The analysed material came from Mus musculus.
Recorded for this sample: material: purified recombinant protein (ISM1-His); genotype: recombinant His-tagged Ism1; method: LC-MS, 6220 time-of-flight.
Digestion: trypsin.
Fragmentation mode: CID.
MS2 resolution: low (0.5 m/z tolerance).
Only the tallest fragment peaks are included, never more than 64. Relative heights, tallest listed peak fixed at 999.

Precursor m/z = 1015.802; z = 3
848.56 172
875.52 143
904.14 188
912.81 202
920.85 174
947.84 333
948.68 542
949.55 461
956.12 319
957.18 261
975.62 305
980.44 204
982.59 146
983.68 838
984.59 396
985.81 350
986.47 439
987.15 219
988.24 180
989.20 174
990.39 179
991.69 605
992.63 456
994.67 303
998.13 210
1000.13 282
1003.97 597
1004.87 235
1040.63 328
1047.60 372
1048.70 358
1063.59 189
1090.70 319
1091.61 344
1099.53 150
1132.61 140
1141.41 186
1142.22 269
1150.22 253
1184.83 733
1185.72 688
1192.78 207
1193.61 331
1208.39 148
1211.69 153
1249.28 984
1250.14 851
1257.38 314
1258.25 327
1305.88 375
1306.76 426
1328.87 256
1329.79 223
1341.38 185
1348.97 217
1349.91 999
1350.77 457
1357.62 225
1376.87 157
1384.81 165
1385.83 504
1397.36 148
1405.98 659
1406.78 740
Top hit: SM[+15.9949]LSLESTTLAAQ[+0.9840]HC[+71.0371]C[+71.0371]YGDNMQLITR
Reliability: tentative, 45%
Runners-up: SM[+15.9949]LSLESTTLAAQHC[+71.0371]C[+71.0371]YGDNMQLITR picked at isotope +1, tentative, 40%
Protein's organism: Mus musculus
Assigned peaks (first sequence): 848.56 -> y13++, 875.52 -> y7, 912.81 -> y14++, 948.68 -> y15++, 990.39 -> y8, 1000.13 -> b17++, 1040.63 -> y17++, 1047.60 -> y9, 1132.61 -> b11-H2O or y19-H2O++, 1141.41 -> y19++, 1208.39 -> b21++, 1349.91 -> y23++, 1384.81 -> y11, 1385.83 -> b24++